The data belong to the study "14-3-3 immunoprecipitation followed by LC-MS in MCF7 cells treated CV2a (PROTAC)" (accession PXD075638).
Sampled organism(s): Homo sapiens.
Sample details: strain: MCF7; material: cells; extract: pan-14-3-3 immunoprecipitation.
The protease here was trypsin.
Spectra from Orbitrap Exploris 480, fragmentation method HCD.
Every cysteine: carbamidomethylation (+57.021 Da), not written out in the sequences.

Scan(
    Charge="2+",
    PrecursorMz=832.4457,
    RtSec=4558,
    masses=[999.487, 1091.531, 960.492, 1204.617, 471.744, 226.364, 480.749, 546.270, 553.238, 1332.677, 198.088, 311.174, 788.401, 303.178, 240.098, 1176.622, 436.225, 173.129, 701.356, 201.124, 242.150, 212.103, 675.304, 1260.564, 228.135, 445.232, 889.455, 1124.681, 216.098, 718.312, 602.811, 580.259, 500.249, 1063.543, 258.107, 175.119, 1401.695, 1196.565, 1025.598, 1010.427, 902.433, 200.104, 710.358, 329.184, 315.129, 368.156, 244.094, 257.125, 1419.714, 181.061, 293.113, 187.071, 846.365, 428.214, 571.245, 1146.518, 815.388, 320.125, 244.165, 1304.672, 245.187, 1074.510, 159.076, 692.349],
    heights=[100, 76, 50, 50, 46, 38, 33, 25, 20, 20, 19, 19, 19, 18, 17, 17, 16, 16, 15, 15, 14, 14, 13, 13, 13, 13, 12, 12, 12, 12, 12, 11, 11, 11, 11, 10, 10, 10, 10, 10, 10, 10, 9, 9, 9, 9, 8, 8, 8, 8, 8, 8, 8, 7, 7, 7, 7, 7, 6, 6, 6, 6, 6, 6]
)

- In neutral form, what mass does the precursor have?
  1662.877 Da, where the mass equals 2 times (m/z − 1.00728).

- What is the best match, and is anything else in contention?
  QARPTYATAMLQSLL [99%]

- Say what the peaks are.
  - SL-28 internal, 173.129
- QS-18 internal, 198.088
- b2, 200.104
- SL internal, 201.124
- QS internal, 216.098
- LQ internal, 242.150
- y2, 245.187
- LQS-18 internal, 311.174
- LQS internal, 329.184
- b8(2+), 445.232
- b9-18(2+), 471.744
- b9(2+), 480.749
- b10(2+), 546.270
- b11(2+), 602.811
- b13-18(2+), 701.356
- b13(2+), 710.358
- b7, 788.401
- b8, 889.455
- b9, 960.492
- a10, 1063.543
- b10-17, 1074.510
- b10, 1091.531
- a11, 1176.622
- b11, 1204.617
- b12, 1332.677
- b13-18, 1401.695
- b13, 1419.714

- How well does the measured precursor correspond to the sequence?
  The error is +0.3 ppm, given a calculated m/z of 832.4454.